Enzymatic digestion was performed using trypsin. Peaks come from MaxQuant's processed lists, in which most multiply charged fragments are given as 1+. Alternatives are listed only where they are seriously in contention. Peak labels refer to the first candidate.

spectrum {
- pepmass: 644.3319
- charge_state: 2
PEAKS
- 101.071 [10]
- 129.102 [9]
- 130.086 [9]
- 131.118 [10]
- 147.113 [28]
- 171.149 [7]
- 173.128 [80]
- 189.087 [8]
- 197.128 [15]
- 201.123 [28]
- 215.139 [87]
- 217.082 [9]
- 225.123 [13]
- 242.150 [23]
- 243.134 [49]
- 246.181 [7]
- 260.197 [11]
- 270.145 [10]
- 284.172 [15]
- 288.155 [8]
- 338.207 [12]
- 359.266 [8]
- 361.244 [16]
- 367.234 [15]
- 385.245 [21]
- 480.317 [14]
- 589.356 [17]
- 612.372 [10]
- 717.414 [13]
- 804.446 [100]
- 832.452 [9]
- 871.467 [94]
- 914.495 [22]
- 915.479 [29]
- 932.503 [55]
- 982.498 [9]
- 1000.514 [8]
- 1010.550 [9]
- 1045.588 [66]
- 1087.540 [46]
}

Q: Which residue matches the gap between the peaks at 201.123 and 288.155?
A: The match is serine (S): gap 87.032, residue mass 87.032.

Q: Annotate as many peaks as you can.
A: 147.11 (y1); 284.17 (y2); 871.47 (y7); 1000.51 (y8); 1087.54 (y9); 201.12 (b2); 288.16 (b3); 129.10 (y1-H2O); 130.09 (y1-NH3); 982.50 (y8-H2O); 270.15 (b3-H2O); 173.13 (a2)

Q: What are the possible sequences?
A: SISEPYDLVHK, 99%

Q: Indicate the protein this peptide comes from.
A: THO complex subunit 2 (LOC104212507, A0A1U7UVN6, Nicotiana sylvestris), residues 399 to 409; the same sequence is also encoded elsewhere (other genes: 1).

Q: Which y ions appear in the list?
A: y1, y2, y7, y8 and y9.

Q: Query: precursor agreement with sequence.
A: Theoretical m/z 644.3326; mass error -1.1 ppm.

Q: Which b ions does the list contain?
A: b2 and b3.